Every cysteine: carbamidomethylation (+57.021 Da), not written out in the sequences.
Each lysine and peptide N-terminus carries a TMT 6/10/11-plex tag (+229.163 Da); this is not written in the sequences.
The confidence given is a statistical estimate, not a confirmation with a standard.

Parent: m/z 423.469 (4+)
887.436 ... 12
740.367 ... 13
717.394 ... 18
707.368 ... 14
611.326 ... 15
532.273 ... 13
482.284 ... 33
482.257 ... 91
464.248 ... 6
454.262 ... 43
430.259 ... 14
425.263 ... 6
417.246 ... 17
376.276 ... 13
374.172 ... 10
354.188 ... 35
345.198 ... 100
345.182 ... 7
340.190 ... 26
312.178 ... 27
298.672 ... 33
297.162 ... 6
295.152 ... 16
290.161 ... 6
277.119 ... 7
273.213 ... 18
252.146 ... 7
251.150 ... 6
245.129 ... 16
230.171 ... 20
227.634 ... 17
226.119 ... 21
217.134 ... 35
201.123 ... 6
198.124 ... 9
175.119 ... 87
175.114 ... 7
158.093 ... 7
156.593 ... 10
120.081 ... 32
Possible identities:
* DHPQPFEEGLHR (0.99)
Modified residues: only the fixed ones; Calculated monoisotopic mass: 1689.8426 Da; Intensity explained: 79%; From protein: Peroxisomal targeting signal 1 receptor (Pex5, O09012); Protein's organism: Mus musculus
Fragment ions: 175.119 (y(1) +R) | 312.178 (y(2) +H) | 156.593 (y(2)++) | 425.263 (y(3) +L) | 482.284 (y(4) +G) | 611.326 (y(5) +E) | 740.367 (y(6) +E) | 887.436 (y(7) +F) | 345.198 (b(1) +D) | 482.257 (b(2) +H) | 290.161 (b(3)++ +P) | 707.368 (b(4) +Q) | 354.188 (b(4)++) | 158.093 (y(1)-NH3) | 295.152 (y(2)-NH3) | 297.162 (y(5)-H2O++) | 464.248 (b(2)-H2O) | 345.182 (b(4)-H2O++) | 454.262 (a(2)) | 198.124 (PQ-CO internal) | 217.134 (PF-CO internal) | 226.119 (PQ internal) | 245.129 (PF internal) | 251.150 (LH internal) | 277.119 (FE internal) | 374.172 (PFE internal) | 120.081 (Imm-F) | 230.171 (whole tag)

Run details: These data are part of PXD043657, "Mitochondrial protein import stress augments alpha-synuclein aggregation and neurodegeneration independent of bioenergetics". The material is from Mus musculus. Recorded for this sample: material: spinal cord, Triton X-100 insoluble fraction; extract: 0.5% Triton X-100 insoluble fraction. The protein sample was treated with trypsin for digestion. Measurements were performed with Orbitrap Fusion Lumos as the instrument.